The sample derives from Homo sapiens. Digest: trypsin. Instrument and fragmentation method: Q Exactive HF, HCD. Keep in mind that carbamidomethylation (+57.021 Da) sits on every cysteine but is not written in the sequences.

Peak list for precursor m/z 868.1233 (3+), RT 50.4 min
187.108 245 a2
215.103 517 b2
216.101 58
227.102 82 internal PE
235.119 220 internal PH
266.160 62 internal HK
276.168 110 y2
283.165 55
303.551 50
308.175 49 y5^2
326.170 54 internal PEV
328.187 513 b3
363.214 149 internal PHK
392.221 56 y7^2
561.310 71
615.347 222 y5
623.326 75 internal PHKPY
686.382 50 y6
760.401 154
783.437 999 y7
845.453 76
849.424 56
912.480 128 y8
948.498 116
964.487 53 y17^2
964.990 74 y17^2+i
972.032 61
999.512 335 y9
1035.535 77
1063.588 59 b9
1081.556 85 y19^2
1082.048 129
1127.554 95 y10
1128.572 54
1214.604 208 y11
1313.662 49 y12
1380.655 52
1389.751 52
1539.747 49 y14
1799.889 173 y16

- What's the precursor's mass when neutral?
  2601.348 Da, from (m/z − 1.00728) × 3.

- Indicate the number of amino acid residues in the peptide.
  Peptide length = 23 residues.

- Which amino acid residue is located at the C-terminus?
  Arginine, R.

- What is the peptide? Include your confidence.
  DVLLPHKPYPEVSQSEPAPLETR
Est. probability: 99%

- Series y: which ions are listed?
  y2, y5, y6, y7, y8, y9, y10, y11, y12, y14, y16, y17 and y19.